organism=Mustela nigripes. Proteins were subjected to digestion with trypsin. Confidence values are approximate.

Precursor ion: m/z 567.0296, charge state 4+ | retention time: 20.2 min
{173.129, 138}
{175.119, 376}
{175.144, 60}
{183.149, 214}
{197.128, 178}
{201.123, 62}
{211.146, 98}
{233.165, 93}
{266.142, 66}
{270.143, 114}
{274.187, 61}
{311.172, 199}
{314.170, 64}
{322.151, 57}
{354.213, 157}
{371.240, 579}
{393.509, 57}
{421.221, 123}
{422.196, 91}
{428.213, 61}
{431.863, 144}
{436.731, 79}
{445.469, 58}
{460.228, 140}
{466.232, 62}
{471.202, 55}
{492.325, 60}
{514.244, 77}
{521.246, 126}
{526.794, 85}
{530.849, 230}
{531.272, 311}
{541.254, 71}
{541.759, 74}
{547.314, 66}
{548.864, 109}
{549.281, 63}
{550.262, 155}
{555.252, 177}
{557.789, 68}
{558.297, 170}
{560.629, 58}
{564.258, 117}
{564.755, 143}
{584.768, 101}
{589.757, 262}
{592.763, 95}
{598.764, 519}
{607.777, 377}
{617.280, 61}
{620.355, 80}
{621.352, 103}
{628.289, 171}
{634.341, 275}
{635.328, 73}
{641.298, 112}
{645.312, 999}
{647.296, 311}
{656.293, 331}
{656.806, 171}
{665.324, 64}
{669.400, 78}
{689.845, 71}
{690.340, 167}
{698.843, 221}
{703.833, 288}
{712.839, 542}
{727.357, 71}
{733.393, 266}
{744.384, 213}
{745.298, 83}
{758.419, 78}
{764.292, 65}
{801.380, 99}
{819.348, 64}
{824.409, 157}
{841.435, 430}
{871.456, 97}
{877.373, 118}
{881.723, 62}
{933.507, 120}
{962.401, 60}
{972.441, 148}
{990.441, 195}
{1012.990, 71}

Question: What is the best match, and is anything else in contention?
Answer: EAEHHC(+57.02)LLHSPIPVNC(+57.02)PVR
Conf.: near certain, 99%
Other possibilities: none

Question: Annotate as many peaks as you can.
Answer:
| m/z | ion |
|---|---|
| 645.312 | y5 |
| 371.240 | y3 |
| 712.839 | b12++ |
| 598.764 | b10-H2O++ |
| 841.435 | y7 |
| 607.777 | b10++ |
| 175.119 | y1 |
| 656.293 | b11++ |
| 647.296 | b11-H2O++ |
| 531.272 | y4 |
| 703.833 | b12-H2O++ |
| 183.149 | int PI-CO |
| 744.384 | y6 |
| 311.172 | int PVN |
| 990.441 | b8 |
| 197.128 | int PV |
| 555.252 | b9-H2O++ |
| 628.289 | y5-NH3 |
| 354.213 | y3-NH3 |
| 824.409 | y7-NH3 |
| 972.441 | b8-H2O |
| 564.755 | b9++ isotope |
| 421.221 | y7++ |
| 877.373 | b7 |
| 564.258 | b9++ |
| 211.146 | int PI |
| 514.244 | y4-NH3 |
| 727.357 | y6-NH3 |
| 266.142 | y4++ |
| 274.187 | y2 |
| 322.151 | int HSP |
| 471.202 | int PVNC(+57.02) |

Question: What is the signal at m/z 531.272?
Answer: You are looking at y4 at m/z 531.272, which corresponds to the last 4 residues (CPVR), charge 1+.

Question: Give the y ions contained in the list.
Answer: y1, y2, y3, y4, y5, y6 and y7.

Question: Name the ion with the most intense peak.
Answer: The peak at m/z 645.312 is assigned to y5, which represents the last 5 residues (NCPVR), charge 1+.